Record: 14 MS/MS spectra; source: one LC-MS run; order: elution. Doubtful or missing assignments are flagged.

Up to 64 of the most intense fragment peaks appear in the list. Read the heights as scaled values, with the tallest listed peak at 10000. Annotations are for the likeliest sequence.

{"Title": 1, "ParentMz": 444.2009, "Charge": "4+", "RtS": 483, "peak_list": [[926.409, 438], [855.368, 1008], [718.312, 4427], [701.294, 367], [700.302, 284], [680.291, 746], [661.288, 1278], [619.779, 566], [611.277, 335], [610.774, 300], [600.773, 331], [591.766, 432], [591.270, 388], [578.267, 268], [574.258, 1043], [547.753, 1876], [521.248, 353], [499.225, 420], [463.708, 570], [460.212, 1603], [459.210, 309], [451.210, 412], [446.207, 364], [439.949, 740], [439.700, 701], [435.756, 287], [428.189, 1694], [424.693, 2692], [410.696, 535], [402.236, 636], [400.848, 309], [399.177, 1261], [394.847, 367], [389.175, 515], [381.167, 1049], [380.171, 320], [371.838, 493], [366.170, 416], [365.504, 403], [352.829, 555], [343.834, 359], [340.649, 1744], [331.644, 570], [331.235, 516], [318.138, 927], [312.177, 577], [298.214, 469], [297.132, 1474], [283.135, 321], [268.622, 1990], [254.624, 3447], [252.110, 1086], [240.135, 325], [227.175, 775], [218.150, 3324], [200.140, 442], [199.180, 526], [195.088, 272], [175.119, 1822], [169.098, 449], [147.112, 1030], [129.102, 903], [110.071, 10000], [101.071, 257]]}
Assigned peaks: 175.119 = y1; 312.177 = y2; 574.258 = y4; 661.288 = y5; 718.312 = y6; 855.368 = y7; 428.189 = y7(2+); 926.409 = y8; 463.708 = y8(2+); 499.225 = y9(2+); 547.753 = y10(2+); 365.504 = y10(3+); 591.270 = y11(2+); 619.779 = y12(2+); 459.210 = y13(3+); 252.110 = b2; 399.177 = b3; 268.622 = b4(2+); 297.132 = b5(2+); 680.291 = b6; 340.649 = b6(2+); 389.175 = b7(2+); 424.693 = b8(2+); 460.212 = b9(2+); 352.829 = b10(3+); 371.838 = b11(3+); 600.773 = b12(2+); 400.848 = b12(3+); 700.302 = y6-H2O; 610.774 = y12-H2O(2+); 381.167 = b3-H2O; 331.644 = b6-H2O(2+); 380.171 = b7-H2O(2+); 451.210 = b9-H2O(2+); 591.766 = b12-H2O(2+); 439.700 = precursor-H2O(4+); 169.098 = int(PA); 195.088 = int(HG); 240.135 = int(PAA); 521.248 = int(PAAHGS); 110.071 = imm H; 439.949 = precursor-H2O(4+) M+1; 611.277 = y12-H2O(2+) M+1
Assignment: HNFHGSPAAHGSMMHR (very strong)
Modifications: none
Molecular formula: C74H108N28O20S2
Precursor neutral mass: 1772.774 Da

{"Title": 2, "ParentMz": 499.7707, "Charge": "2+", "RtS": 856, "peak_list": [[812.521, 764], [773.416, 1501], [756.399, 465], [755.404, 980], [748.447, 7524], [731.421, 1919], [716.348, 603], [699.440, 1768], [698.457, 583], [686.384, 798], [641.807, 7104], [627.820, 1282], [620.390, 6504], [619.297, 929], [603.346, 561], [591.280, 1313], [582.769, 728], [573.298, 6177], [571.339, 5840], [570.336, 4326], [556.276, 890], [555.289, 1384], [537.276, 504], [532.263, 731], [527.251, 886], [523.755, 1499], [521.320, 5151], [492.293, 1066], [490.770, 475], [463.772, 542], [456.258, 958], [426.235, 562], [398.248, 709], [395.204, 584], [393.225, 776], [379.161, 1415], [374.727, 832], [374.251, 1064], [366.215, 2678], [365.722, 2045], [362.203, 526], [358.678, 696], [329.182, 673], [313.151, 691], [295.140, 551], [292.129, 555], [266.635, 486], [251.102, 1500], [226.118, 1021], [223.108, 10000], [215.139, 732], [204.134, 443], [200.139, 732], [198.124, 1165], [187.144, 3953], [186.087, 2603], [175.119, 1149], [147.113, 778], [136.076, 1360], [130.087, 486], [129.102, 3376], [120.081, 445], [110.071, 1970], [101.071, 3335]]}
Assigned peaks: 147.113 = y1; 374.251 = y3; 521.320 = y4; 620.390 = y5; 748.447 = y6; 374.727 = y6(2+); 456.258 = y7(2+); 251.102 = b2; 379.161 = b3; 129.102 = y1-H2O; 130.087 = y1-NH3; 731.421 = y6-NH3; 366.215 = y6-NH3(2+); 223.108 = a2; 490.770 = precursor-H2O(2+); 101.071 = imm Q; 120.081 = imm F; 136.076 = imm Y
Assignment: SYQVFARK (strong)
Modifications: none
Molecular formula: C46H71N13O12
Precursor neutral mass: 997.527 Da
Looks chimeric with: DRAGFEVRDVHPSHYGR (4+), giving 175.119 = y1; 395.204 = y3; 532.263 = y4; 619.297 = y5; 716.348 = y6

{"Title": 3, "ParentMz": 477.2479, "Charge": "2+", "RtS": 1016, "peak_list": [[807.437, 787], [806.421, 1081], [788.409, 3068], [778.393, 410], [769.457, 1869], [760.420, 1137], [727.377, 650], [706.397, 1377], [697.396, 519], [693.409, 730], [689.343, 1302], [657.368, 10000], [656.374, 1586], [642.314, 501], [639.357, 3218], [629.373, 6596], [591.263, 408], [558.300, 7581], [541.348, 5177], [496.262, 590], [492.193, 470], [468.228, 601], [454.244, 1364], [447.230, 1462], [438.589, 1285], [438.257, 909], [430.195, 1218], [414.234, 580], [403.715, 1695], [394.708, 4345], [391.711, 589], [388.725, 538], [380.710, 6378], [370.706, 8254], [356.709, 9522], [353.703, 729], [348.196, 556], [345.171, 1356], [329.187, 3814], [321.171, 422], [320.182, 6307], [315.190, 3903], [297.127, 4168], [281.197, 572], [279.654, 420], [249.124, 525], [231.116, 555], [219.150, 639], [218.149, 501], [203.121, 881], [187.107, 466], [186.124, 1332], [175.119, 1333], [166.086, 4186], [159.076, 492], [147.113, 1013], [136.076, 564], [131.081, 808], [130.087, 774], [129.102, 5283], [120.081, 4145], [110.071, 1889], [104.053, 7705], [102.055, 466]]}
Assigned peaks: 166.086 = y1; 297.127 = y2; 159.076 = b2; 558.300 = b5; 279.654 = b5(2+); 657.368 = b6; 329.187 = b6(2+); 788.409 = b7; 394.708 = b7(2+); 778.393 = y6-NH3; 639.357 = b6-H2O; 320.182 = b6-H2O(2+); 131.081 = a2; 629.373 = a6; 203.121 = int(VM-CO); 231.116 = int(VM); 104.053 = imm M; 120.081 = imm F
Assignment: SARDKVMF (strong)
Modifications: none
Molecular formula: C41H68N12O12S
Precursor neutral mass: 952.481 Da

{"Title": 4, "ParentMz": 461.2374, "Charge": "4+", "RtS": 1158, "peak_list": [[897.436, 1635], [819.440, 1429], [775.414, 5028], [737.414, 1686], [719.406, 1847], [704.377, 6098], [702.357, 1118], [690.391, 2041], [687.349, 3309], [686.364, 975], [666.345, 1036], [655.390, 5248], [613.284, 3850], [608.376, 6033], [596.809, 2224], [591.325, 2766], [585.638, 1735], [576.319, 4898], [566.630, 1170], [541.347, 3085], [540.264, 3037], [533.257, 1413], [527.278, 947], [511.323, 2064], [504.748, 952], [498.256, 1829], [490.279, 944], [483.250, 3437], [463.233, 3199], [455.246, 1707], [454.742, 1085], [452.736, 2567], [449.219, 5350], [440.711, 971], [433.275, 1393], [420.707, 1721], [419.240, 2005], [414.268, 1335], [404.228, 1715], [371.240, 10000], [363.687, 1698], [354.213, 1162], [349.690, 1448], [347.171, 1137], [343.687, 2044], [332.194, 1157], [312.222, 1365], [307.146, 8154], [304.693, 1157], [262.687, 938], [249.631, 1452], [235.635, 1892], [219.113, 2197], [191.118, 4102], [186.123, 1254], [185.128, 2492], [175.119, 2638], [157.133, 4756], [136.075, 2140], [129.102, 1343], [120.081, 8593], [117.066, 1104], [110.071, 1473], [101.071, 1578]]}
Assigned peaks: 175.119 = y1; 419.240 = y3; 490.279 = y4; 591.325 = y5; 690.391 = y6; 819.440 = y7; 527.278 = y9(2+); 566.630 = y14(3+); 585.638 = y15(3+); 117.066 = a2; 110.071 = imm H; 120.081 = imm F; 136.075 = imm Y
Assignment: SGYVRPEPHEVTAPFR (very strong)
Modifications: none
Molecular formula: C83H124N24O24
Precursor neutral mass: 1840.920 Da
Looks chimeric with: FAQLMNAK (2+), giving 219.113 = b2; 332.194 = y3; 347.171 = b3; 463.233 = y4; 576.319 = y5; 704.377 = y6; 775.414 = y7

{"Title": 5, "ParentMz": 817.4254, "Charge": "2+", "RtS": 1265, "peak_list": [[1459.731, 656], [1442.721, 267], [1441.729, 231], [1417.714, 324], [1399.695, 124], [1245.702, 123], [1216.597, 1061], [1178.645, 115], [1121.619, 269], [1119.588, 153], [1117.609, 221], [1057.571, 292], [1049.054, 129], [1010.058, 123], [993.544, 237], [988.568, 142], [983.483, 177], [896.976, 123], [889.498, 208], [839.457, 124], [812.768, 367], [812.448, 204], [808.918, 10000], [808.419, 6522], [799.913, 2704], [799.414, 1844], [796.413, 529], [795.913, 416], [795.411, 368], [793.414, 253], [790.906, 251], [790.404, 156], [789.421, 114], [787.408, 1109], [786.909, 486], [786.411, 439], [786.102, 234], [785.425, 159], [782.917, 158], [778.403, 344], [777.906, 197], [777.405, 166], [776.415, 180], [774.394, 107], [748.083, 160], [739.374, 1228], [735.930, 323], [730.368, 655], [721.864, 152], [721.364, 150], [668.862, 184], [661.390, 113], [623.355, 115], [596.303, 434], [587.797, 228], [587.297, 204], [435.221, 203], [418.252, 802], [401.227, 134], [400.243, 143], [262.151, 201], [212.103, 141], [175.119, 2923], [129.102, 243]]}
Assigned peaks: 175.119 = y1; 418.252 = y3; 596.303 = y10(2+); 785.425 = b6; 1216.597 = b11; 1459.731 = b13; 730.368 = b13(2+); 400.243 = y3-H2O; 401.227 = y3-NH3; 587.297 = y10-H2O(2+); 1441.729 = b13-H2O; 721.364 = b13-H2O(2+); 808.419 = precursor-H2O(2+); 808.918 = precursor-NH3(2+); 587.797 = y10-H2O(2+) M+1; 721.864 = b13-H2O(2+) M+1; 1442.721 = b13-H2O M+1
Assignment: LSLEWRGTTGDSRR (strong)
Modifications: none
Molecular formula: C68H112N24O23
Precursor neutral mass: 1632.836 Da

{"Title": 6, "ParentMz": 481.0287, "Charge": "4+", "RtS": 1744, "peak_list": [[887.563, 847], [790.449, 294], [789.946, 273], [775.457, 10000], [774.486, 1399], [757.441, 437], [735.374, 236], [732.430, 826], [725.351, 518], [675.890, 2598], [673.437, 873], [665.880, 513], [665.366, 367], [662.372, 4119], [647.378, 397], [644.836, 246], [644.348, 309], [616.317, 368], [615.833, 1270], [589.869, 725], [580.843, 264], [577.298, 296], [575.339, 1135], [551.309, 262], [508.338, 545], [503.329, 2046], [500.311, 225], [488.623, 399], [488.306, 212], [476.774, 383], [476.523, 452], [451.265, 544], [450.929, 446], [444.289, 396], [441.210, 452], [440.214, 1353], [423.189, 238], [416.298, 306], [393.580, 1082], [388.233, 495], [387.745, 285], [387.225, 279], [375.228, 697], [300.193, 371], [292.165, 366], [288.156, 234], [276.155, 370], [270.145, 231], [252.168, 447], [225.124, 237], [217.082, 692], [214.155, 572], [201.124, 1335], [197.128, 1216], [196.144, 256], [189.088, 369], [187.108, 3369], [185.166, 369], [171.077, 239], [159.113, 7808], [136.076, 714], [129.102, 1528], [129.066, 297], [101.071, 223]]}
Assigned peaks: 416.298 = y3; 503.329 = y4; 252.168 = y4(2+); 673.437 = y6; 774.486 = y7; 387.745 = y7(2+); 887.563 = y8; 444.289 = y8(2+); 508.338 = y9(2+); 589.869 = y10(2+); 393.580 = y10(3+); 647.378 = y11(2+); 675.890 = y12(2+); 450.929 = y12(3+); 732.430 = y13(2+); 488.623 = y13(3+); 789.946 = y14(2+); 129.102 = y1-H2O; 300.193 = y5-NH3(2+); 225.124 = b2-NH3; 440.214 = b4-H2O; 725.351 = b7-H2O; 616.317 = b11-NH3(2+); 101.071 = a1; 214.155 = a2; 476.523 = precursor-H2O(4+); 476.774 = precursor-NH3(4+); 136.076 = imm Y; 451.265 = y12(3+) M+1; 790.449 = y14(2+) M+1
Assignment: QLTDIGDYKITGLSIRK (strong)
Modifications: none
Molecular formula: C85H145N23O27
Precursor neutral mass: 1920.086 Da

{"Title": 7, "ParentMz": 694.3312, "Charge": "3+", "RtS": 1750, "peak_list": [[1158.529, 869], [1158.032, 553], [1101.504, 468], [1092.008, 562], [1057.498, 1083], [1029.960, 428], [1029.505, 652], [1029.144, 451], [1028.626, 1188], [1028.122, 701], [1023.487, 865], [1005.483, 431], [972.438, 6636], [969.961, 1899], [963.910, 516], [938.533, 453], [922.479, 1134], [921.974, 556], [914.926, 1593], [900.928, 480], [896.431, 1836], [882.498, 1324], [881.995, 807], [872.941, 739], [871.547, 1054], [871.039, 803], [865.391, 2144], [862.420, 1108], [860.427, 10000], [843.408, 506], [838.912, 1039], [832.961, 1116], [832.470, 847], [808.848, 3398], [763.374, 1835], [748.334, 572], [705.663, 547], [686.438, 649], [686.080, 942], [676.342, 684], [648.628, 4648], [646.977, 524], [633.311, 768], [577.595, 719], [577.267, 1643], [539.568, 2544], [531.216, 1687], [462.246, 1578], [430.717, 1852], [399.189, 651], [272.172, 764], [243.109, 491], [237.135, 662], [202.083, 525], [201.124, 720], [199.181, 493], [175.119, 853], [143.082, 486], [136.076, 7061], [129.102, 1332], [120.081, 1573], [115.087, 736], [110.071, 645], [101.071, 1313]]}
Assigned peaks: 175.119 = y1; 633.311 = y5; 748.334 = y6; 838.912 = y14(2+); 896.431 = y15(2+); 969.961 = y16(2+); 646.977 = y16(3+); 1005.483 = y17(2+); 143.082 = b2; 843.408 = y7-H2O; 1057.498 = y9-H2O; 115.087 = a2; 101.071 = imm Q; 110.071 = imm H; 120.081 = imm F; 136.076 = imm Y
Assignment: AAFDCLTRQDVLDYHASR (strong)
Modifications: none
Molecular formula: C89H137N27O29S
Precursor neutral mass: 2079.972 Da
Looks chimeric with: DMSRPTHYERNNDIVDLGSNQYPSVDWTR (5+), giving 462.246 = y3; 676.342 = y5; 763.374 = y6; 860.427 = y7; 1023.487 = y8

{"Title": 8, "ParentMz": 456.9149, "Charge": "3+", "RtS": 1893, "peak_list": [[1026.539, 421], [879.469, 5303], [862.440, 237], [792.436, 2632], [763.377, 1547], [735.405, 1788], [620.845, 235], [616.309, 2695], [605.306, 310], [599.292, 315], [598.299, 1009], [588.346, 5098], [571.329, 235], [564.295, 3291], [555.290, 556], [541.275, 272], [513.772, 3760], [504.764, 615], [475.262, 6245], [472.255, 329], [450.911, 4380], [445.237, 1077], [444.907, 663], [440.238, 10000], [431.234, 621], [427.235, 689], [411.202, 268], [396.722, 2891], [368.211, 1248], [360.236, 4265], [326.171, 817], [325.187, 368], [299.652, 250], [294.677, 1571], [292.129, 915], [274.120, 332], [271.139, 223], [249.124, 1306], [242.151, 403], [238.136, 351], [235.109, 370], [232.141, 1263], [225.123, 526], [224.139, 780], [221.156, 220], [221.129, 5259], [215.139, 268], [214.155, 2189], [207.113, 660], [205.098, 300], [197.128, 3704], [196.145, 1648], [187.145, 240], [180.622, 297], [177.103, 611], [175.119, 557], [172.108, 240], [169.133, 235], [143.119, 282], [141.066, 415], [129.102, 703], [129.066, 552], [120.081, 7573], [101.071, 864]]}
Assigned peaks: 175.119 = y1; 232.141 = y2; 360.236 = y3; 180.622 = y3(2+); 475.262 = y4; 238.136 = y4(2+); 588.346 = y5; 294.677 = y5(2+); 368.211 = y6(2+); 792.436 = y7; 396.722 = y7(2+); 879.469 = y8; 440.238 = y8(2+); 1026.539 = y9; 513.772 = y9(2+); 564.295 = y10(2+); 620.845 = y11(2+); 242.151 = b2; 172.108 = y3-NH3(2+); 862.440 = y8-NH3; 431.234 = y8-H2O(2+); 504.764 = y9-H2O(2+); 555.290 = y10-H2O(2+); 224.139 = b2-H2O; 225.123 = b2-NH3; 325.187 = b3-H2O; 326.171 = b3-NH3; 472.255 = b4-H2O; 616.309 = b6-H2O; 763.377 = b7-H2O; 101.071 = a1; 214.155 = a2; 450.911 = precursor-H2O(3+); 177.103 = int(GF-CO); 187.145 = int(LT-CO); 197.128 = int(LT-H2O); 205.098 = int(GF); 207.113 = int(FS-CO); 215.139 = int(LT); 221.129 = int(TF-CO); 235.109 = int(FS); 249.124 = int(TF); 274.120 = int(FSG-H2O); 292.129 = int(FSG); 120.081 = imm F
Assignment: QLTFSGFLDKGR (very strong)
Modifications: none
Molecular formula: C62H97N17O18
Precursor neutral mass: 1367.723 Da

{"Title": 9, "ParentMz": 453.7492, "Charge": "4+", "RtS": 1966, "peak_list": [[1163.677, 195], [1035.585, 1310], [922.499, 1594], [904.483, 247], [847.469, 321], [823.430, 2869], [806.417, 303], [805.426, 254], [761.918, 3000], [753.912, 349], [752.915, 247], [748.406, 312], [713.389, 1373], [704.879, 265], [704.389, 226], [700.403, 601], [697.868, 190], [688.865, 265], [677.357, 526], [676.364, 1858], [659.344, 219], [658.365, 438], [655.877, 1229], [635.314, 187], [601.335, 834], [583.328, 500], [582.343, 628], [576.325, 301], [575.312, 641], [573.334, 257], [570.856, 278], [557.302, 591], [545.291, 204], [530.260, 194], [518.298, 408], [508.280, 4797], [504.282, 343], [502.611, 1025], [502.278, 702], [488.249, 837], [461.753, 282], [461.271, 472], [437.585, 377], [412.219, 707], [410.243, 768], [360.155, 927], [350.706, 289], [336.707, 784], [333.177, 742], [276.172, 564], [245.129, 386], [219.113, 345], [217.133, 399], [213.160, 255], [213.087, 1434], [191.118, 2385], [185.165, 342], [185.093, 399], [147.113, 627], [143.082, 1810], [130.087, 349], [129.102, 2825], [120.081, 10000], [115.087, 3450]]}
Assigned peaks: 147.113 = y1; 333.177 = y3; 461.271 = y4; 575.312 = y5; 676.364 = y6; 823.430 = y7; 412.219 = y7(2+); 922.499 = y8; 461.753 = y8(2+); 1035.585 = y9; 518.298 = y9(2+); 1163.677 = y10; 582.343 = y10(2+); 655.877 = y11(2+); 437.585 = y11(3+); 713.389 = y12(2+); 761.918 = y13(2+); 508.280 = y13(3+); 557.302 = y14(3+); 143.082 = b2; 129.102 = y1-H2O; 130.087 = y1-NH3; 805.426 = y7-H2O; 904.483 = y8-H2O; 573.334 = y10-H2O(2+); 704.389 = y12-H2O(2+); 704.879 = y12-NH3(2+); 752.915 = y13-H2O(2+); 115.087 = a2; 185.093 = int(PD-CO); 185.165 = int(LV-CO); 191.118 = int(AF-CO); 213.087 = int(PD); 213.160 = int(LV); 217.133 = int(FP-CO); 219.113 = int(AF); 245.129 = int(FP); 276.172 = int(FK); 360.155 = int(FPD); 488.249 = int(PDFK); 504.282 = int(DFKL); 601.335 = int(PDFKL); 700.403 = int(PDFKLV); 120.081 = imm F
Assignment: AAFPDFKLVFTNKGEK (very strong)
Modifications: none
Molecular formula: C86H130N20O23
Precursor neutral mass: 1810.968 Da

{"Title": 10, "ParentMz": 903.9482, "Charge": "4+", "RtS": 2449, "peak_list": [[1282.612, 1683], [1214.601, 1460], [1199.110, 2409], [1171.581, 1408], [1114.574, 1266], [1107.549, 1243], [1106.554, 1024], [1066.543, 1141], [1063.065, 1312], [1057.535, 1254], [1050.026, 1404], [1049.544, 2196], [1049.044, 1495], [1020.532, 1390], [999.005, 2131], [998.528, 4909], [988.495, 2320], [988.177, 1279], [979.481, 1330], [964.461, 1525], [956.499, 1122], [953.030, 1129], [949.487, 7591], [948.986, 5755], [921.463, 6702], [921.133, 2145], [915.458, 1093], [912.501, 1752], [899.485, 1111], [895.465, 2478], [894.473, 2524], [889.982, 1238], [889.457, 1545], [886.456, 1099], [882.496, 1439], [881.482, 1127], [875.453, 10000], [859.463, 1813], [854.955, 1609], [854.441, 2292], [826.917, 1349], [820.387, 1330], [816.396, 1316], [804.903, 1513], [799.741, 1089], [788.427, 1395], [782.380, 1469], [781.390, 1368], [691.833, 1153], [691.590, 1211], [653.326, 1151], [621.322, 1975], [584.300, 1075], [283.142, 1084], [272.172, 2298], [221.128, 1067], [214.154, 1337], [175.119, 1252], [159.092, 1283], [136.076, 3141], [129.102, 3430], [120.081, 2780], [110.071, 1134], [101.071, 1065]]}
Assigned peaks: 175.119 = y1; 272.172 = y2; 826.917 = y14(2+); 875.453 = y15(2+); 948.986 = y16(2+); 998.528 = y17(2+); 1049.044 = y18(2+); 1214.601 = y21(2+); 781.390 = b7; 894.473 = b8; 1057.535 = b9; 101.071 = a1; 214.154 = a2; 283.142 = int(PGQ); 653.326 = int(PGQQEL); 120.081 = imm F; 136.076 = imm Y; 159.092 = imm W; 949.487 = y16(2+) M+1; 1049.544 = y18(2+) M+1
Assignment: QLPGQQELYQSDETVFPGPPRWLESTEVEPR (strong)
Modifications: none
Molecular formula: C161H242N42O53
Precursor neutral mass: 3611.764 Da

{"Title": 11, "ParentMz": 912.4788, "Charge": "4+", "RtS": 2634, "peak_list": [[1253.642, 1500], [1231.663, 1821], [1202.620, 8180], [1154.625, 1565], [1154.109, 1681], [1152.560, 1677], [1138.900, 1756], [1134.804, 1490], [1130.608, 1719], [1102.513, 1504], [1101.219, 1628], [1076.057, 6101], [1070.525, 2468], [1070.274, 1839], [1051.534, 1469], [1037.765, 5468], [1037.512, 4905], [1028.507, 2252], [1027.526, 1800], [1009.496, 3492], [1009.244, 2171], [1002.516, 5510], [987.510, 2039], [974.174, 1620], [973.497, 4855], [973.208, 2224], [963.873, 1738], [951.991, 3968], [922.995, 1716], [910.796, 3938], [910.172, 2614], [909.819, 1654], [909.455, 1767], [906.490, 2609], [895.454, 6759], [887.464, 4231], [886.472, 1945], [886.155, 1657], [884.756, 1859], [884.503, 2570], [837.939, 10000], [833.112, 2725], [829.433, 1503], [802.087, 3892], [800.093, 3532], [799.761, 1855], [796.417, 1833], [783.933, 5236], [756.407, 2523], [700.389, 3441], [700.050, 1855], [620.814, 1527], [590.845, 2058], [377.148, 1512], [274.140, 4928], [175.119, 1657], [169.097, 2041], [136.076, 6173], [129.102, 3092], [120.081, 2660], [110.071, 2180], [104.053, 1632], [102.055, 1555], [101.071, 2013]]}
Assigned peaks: 175.119 = y1; 837.939 = y16(2+); 895.454 = y17(2+); 951.991 = y18(2+); 1002.516 = y19(2+); 1076.057 = y20(2+); 1154.109 = y22(2+); 1202.620 = y23(2+); 802.087 = y23(3+); 829.433 = y16-NH3(2+); 796.417 = b9-H2O; 101.071 = a2; 274.140 = int(SVS); 102.055 = imm E; 120.081 = imm F
Assignment: AGIETLTGALSQTPGVFTLDGGGTWQRGSVSNTVIR (weak)
Precursor neutral mass: 3645.886 Da

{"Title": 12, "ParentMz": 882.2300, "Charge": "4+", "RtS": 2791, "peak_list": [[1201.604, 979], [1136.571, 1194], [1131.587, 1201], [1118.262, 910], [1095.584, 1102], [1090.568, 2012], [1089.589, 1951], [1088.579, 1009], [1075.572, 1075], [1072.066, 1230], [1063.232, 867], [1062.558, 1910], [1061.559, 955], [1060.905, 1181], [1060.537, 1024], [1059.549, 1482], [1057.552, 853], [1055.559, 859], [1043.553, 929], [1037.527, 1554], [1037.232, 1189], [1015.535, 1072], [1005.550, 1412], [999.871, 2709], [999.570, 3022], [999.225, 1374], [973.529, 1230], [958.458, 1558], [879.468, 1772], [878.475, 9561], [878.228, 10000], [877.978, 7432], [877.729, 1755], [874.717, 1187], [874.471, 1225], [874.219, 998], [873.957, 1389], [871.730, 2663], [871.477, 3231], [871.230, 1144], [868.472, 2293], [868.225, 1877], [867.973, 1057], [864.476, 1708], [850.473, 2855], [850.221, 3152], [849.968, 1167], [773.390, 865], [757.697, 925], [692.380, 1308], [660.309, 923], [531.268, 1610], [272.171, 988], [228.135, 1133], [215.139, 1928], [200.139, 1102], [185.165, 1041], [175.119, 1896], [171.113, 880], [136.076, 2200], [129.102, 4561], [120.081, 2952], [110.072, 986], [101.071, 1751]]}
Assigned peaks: 175.119 = y1; 531.268 = y4; 660.309 = y5; 773.390 = y6; 958.458 = y8; 1015.535 = y17(2+); 1072.066 = y18(2+); 1136.571 = y19(2+); 849.968 = y29(4+); 692.380 = b12(2+); 879.468 = b15(2+); 999.225 = b26(3+); 1037.232 = b27(3+); 1005.550 = b17-NH3(2+); 215.139 = a2; 877.729 = precursor-H2O(4+); 877.978 = precursor-NH3(4+); 101.071 = imm Q; 120.081 = imm F; 850.221 = y29(4+) M+1; 850.473 = y29(4+) M+2; 878.228 = precursor-NH3(4+) M+1; 878.475 = precursor-NH3(4+) M+2
Assignment: ELSALVRSLREELFNLRLQQATGQLENNQR (strong)
Modifications: none
Molecular formula: C150H253N49O49
Precursor neutral mass: 3524.891 Da

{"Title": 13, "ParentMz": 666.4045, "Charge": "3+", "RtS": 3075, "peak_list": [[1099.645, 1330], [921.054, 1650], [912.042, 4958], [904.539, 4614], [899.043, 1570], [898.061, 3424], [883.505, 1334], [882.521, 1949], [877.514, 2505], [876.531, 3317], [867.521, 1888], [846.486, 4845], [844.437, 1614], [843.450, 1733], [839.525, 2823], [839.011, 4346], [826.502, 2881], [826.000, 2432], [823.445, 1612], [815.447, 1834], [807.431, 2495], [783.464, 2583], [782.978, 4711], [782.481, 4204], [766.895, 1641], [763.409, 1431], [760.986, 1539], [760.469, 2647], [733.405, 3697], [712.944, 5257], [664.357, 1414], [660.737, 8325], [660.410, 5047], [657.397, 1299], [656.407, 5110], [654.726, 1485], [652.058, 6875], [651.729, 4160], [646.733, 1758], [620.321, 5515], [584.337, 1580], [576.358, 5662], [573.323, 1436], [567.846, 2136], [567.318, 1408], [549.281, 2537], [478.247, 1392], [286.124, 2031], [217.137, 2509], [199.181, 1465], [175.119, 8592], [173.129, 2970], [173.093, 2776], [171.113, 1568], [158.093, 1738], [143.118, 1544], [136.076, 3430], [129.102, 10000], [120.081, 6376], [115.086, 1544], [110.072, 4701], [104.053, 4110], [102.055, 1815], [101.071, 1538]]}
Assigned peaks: 175.119 = y1; 478.247 = y4; 549.281 = y5; 620.321 = y6; 733.405 = y7; 846.486 = y8; 656.407 = y12(2+); 712.944 = y13(2+); 173.093 = b2; 573.323 = b5; 783.464 = b7; 882.521 = b8; 576.358 = b10(2+); 760.469 = b14(2+); 826.000 = b15(2+); 876.531 = b16(2+); 912.042 = b17(2+); 158.093 = y1-NH3; 782.481 = y14-NH3(2+); 839.011 = y15-NH3(2+); 904.539 = y16-NH3(2+); 286.124 = b3-H2O; 567.846 = b10-NH3(2+); 867.521 = b16-H2O(2+); 660.410 = precursor-H2O(3+); 660.737 = precursor-NH3(3+); 104.053 = imm M; 782.978 = y14-NH3(2+) M+1; 826.502 = b15(2+) M+1
Assignment: ATMIRLPVLRLLAAMTAR (weak) / ATMLRLPVLRLLAAMTAR (weak)
The I/L forms fit the peaks equally well.
Precursor neutral mass: 1996.192 Da

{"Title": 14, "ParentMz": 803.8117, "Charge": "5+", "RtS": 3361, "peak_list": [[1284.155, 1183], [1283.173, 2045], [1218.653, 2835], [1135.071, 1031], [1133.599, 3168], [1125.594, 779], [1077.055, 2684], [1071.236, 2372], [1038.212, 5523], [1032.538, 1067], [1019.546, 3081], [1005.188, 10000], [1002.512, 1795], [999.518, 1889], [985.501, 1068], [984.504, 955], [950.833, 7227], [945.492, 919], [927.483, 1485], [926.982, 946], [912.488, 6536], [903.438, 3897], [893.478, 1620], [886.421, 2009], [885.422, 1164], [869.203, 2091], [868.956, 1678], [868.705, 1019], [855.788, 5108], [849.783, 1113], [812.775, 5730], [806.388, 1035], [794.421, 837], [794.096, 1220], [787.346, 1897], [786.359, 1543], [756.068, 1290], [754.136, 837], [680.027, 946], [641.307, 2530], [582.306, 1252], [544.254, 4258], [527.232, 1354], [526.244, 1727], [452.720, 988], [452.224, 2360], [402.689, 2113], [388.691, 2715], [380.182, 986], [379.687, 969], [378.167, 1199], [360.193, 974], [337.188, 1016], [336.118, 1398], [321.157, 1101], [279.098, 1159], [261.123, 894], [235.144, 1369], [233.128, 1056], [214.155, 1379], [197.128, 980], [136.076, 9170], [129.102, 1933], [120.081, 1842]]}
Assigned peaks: 582.306 = y4; 806.388 = y13(2+); 926.982 = y15(2+); 1019.546 = y17(2+); 680.027 = y17(3+); 1077.055 = y18(2+); 1133.599 = y19(2+); 756.068 = y19(3+); 1218.653 = y21(2+); 812.775 = y21(3+); 1283.173 = y22(2+); 855.788 = y22(3+); 893.478 = y23(3+); 912.488 = y24(3+); 950.833 = y25(3+); 1005.188 = y26(3+); 1038.212 = y27(3+); 1071.236 = y28(3+); 1125.594 = y29(3+); 544.254 = b5; 641.307 = b6; 903.438 = b8; 1002.512 = b9; 321.157 = y2-NH3; 526.244 = b5-H2O; 527.232 = b5-NH3; 786.359 = b7-H2O; 787.346 = b7-NH3; 885.422 = b8-H2O; 886.421 = b8-NH3; 984.504 = b9-H2O; 214.155 = a2; 233.128 = int(PY-CO); 261.123 = int(PY); 279.098 = int(YD); 336.118 = int(YDG); 360.193 = int(PYV); 378.167 = int(VYD); 136.076 = imm Y; 927.483 = y15(2+) M+1; 985.501 = b9-H2O M+1
Assignment: QLGMNPYVVYDGLEGLIDGKIKEATRELTNDMIYR (strong)
Modifications: none
Molecular formula: C177H284N46O56S2
Precursor neutral mass: 4014.022 Da

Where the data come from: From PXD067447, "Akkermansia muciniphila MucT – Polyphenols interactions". Sample species: Akkermansia muciniphila ATCC BAA-835. Sample conditions: strain: MucT (ATCC BAA-835); material: cells; medium: basal medium; treatment: vehicle control; time: 12 h. The proteins underwent trypsin digestion. The instrument in this experiment was Orbitrap Exploris 480; ions were fragmented by HCD.